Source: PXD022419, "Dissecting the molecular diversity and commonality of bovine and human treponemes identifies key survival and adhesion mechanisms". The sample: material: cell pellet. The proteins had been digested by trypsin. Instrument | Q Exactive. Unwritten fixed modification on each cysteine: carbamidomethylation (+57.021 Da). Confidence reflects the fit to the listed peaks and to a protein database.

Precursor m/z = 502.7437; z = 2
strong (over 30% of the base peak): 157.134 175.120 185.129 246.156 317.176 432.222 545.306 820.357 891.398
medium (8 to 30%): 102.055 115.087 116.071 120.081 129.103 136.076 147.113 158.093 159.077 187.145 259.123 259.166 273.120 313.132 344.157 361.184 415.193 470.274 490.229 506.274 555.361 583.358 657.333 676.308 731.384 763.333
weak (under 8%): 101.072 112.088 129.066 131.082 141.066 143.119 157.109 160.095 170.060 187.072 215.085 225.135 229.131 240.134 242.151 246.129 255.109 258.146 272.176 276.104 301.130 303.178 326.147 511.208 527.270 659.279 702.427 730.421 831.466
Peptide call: LAGSWEDAR
Chance of being right: 0.99
Formula: C43H65N13O15
Precursor error: +0.5 ppm
Explained intensity: 51%
Cleavages seen: 8 of 8
Measured neutral mass: 1003.473 Da
Residues the ladder does not order: none
Ions assigned: 101.072 int AG-CO; 102.055 imm E; 112.088 imm R-NH3; 129.066 int AG; 157.109 y1-H2O; 157.134 a2; 158.093 y1-NH3; 159.077 int DA-CO; 175.120 y1; 185.129 b2; 187.072 int DA; 229.131 y2-NH3; 242.151 b3; 246.156 y2; 344.157 y3-NH3; 361.184 y3; 490.229 y4; 659.279 y5-NH3; 676.308 y5; 763.333 y6; 820.357 y7; 891.398 y8